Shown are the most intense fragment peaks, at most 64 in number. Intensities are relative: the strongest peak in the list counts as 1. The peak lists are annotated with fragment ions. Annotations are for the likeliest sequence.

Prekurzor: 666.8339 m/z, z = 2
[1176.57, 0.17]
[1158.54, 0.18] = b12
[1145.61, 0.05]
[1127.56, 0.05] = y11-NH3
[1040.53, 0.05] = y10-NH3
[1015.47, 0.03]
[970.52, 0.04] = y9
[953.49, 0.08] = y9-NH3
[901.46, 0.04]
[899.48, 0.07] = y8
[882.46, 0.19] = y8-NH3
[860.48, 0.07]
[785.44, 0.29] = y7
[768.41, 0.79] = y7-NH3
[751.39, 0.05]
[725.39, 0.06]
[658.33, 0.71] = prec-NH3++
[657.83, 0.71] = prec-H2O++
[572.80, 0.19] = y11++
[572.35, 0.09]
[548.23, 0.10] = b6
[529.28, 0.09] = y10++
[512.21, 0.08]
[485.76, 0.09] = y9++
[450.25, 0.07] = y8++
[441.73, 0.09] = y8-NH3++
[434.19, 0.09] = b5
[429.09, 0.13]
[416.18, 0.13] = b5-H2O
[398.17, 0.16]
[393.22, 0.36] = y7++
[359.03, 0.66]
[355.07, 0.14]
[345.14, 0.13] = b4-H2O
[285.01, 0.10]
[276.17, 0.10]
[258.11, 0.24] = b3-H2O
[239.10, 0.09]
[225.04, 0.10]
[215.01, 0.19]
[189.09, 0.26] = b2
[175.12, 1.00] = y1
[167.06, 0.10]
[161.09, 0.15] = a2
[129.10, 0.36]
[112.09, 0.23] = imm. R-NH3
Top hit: STSSANPGNSVRR
ID confidence: very high
Monoisotopic mass: 1331.6542 Da; Error: -0.7 ppm; Share of listed intensity explained: 70%; From protein: Kinesin-like protein KIF2C (Kif2c, Q922S8); Location: 174-186; Species: Mus musculus; Observed mass: 1331.653 Da; Order not fixed by the main ion series: S1-T2, P7-R12

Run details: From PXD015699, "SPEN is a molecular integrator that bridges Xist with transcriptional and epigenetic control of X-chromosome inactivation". The biological source of the sample is Mus musculus. Protease used: trypsin. Acquisition details: instrument Q Exactive HF-X, fragmentation HCD.